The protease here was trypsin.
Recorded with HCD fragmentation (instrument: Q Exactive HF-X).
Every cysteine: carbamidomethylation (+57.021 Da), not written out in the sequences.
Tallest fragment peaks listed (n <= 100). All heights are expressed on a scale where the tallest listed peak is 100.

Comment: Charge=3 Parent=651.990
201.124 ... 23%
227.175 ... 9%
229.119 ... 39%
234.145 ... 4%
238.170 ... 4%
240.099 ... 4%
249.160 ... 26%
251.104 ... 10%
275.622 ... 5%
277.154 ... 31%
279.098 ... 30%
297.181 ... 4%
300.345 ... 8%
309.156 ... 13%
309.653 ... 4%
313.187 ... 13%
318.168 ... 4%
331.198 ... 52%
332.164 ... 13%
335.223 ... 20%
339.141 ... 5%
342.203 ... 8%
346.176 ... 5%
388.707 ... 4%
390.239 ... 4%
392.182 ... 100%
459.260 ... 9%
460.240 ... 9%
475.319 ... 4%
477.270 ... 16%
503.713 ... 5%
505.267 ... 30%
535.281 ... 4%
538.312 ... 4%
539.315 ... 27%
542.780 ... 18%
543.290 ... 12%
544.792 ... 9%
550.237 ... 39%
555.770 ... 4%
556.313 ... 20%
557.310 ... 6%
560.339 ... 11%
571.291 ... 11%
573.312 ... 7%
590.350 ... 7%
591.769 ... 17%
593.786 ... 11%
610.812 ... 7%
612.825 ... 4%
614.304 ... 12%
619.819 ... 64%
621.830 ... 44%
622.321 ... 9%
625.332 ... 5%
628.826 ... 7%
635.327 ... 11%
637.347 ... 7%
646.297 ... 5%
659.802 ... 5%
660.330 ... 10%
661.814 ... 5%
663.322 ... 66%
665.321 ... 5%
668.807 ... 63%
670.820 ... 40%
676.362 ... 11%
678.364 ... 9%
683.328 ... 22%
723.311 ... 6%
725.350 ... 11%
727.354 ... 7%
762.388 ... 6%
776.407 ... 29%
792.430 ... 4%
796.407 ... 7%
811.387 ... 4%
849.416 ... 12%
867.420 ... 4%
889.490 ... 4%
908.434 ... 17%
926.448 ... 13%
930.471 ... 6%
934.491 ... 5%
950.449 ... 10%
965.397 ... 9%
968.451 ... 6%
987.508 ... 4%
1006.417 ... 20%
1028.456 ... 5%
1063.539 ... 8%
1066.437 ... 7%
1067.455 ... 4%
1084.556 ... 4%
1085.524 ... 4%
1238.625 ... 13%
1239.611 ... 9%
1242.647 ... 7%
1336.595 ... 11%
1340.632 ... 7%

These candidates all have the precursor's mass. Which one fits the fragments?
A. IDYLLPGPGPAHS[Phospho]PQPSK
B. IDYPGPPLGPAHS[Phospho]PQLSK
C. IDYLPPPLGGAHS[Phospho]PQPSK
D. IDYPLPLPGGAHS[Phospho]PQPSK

IDYLLPGPGPAHS[Phospho]PQPSK, listed as A.

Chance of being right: 0.99
Matched peaks: b3 (392.182), y13-H3PO4++ (619.819), y13++ (668.807), y3 (331.198), b2 (229.119), b4 (505.267), a2 (201.124), y5 (556.313), y11-H3PO4++ (542.780), y11++ (591.769), a4 (477.270), y3-H2O (313.187), int(PGPG) (309.156), y13-H3PO4 (1238.625), y12-H3PO4++ (571.291), y14++ (725.350), y13 (1336.595), y14-H3PO4++ (676.362), y4 (459.260), y6 (723.311), y7-H3PO4 (762.388), y13-H2O++ (659.802), y9 (1028.456), y6-H3PO4 (625.332), y11-H3PO4 (1084.556), int(YLL) (390.239), y2 (234.145), y10-H3PO4 (987.508)